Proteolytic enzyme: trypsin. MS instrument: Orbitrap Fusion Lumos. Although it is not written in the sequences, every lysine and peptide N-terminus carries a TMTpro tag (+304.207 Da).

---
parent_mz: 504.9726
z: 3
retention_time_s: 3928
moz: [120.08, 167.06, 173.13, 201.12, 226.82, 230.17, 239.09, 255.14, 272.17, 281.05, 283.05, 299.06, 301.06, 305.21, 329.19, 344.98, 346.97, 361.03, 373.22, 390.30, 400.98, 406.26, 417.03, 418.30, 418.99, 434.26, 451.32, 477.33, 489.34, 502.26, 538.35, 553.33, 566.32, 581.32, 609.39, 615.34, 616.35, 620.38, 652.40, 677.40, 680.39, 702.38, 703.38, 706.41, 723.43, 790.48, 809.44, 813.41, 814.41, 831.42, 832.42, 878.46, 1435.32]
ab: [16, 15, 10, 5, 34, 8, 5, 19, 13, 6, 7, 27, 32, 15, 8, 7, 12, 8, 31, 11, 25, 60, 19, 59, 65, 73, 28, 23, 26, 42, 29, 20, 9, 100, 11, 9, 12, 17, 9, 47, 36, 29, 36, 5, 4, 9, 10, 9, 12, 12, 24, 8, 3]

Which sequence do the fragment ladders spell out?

Precursor m/z 504.9726, charge 3+, neutral mass 1511.896 Da.

y-ion series, C-terminus onward, starting at 19.018 (water plus a proton):
y1 451.32: +432.30 = K(+304.21)
y2 538.35: +87.03 = S
y3 609.39: +71.04 = A
y4 723.43: +114.04 = N
Taking the last y ion from MH+ leaves 789.47 = residues not identified by this step

b ladder from the N-terminus, baseline proton = 1.007:
b1 418.30: +417.29 = L/I with the terminal +304.21
b2 489.34: +71.04 = A
b3 620.38: +131.04 = M
b4 677.40: +57.02 = G
b5 790.48: +113.08 = L/I

The peptide LAMGLNASK is the match, with a theoretical mass of 1511.899 Da. The masses do not tell L from I, so that choice is not read from the ladders.

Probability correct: 0.99
Peak identities: 305.21 is whole tag; 390.30 is a(1); 418.30 is b(1); 451.32 is y(1); 489.34 is b(2); 538.35 is y(2); 609.39 is y(3); 620.38 is b(3); 677.40 is b(4); 706.41 is y(4)-NH3; 723.43 is y(4); 790.48 is b(5)
Looks chimeric with: EFVESLETPR (3+), giving 272.17 is y(2); 373.22 is y(3); 502.26 is y(4); 581.32 is b(2); 615.34 is y(5); 680.39 is b(3); 702.38 is y(6); 809.44 is b(4); 831.42 is y(7)